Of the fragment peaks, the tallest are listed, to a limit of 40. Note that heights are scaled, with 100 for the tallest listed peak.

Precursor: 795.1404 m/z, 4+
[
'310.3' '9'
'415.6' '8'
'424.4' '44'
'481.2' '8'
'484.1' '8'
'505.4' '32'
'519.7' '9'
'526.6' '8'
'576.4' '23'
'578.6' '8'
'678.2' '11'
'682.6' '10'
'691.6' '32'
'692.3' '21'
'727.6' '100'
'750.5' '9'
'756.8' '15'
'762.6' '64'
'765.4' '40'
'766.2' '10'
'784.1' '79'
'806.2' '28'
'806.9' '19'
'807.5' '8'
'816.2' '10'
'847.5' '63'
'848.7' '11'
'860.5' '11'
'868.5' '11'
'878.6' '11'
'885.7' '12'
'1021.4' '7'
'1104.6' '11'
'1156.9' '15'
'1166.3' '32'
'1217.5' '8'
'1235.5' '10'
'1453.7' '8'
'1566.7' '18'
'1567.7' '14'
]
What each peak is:
ion	m/z
y2	505.4
y3	576.4
y5	750.5
y6	847.5
y6(2+)	424.4
y7(2+)	481.2
y14(2+)	806.9
b4	678.2
b7	1021.4
b9	1235.5
b11	1453.7
b11(2+)	727.6
b12	1566.7
b20(2+)	1166.3
b9-H2O	1217.5
y9 or b20-H2O(2+)	1156.9
y6 13C	848.7
b12 13C	1567.7
Hits:
* (tmt)-GS(ph)GS(ph)VDETLFALPAASEPVIPSSAEK(tmt) [75%]
* (tmt)-GSGS(ph)VDET(ph)LFALPAASEPVIPSSAEK(tmt) [10%]
* (tmt)-GS(ph)GSVDET(ph)LFALPAASEPVIPSSAEK(tmt) [5%]
Observed mass: 3176.532 Da

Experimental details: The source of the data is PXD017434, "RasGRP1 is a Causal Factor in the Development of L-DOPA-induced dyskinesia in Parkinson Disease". The sample analysed here came from Mus musculus. Recorded for this sample: material: striatum; treatment: L-DOPA; extract: phosphopeptide enrichment (Fe-NTA). Digestion was done with trypsin. These are CID spectra acquired on Orbitrap Fusion. Low-resolution MS/MS; allow 0.5 m/z on fragment masses.